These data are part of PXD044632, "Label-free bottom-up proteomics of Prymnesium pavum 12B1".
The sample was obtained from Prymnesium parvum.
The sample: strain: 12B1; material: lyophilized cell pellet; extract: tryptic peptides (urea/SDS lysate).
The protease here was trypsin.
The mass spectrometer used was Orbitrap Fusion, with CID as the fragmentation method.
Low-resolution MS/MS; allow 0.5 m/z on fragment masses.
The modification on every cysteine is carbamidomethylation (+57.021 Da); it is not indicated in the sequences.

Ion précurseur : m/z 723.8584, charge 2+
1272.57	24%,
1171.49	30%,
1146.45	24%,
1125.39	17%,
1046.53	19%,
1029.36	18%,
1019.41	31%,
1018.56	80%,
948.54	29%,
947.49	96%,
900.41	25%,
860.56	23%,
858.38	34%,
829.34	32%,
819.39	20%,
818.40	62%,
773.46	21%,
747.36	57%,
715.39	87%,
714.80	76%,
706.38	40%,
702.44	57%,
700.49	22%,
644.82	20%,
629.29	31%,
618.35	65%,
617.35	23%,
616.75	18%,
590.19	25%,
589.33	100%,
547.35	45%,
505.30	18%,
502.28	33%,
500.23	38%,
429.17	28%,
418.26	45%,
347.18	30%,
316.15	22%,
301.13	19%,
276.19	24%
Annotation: 502.28 is y4, 589.33 is y5, 702.44 is y6, 773.46 is y7, 860.56 is y8, 947.49 is y9, 616.75 is y12^2+, 500.23 is b5, 858.38 is b9, 1272.57 is b13, 714.80 is prec-H2O^2+, 590.19 is y5 M+1, 948.54 is y9 M+1
Candidates: {"VDLGDSSALSQAQR": "99%"}
Explained intensity: 38%; Organism: Prymnesium parvum; Neutral mass: 1445.702 Da; Stretches of unproven order: V1-D2, L3-D5, Q11-Q13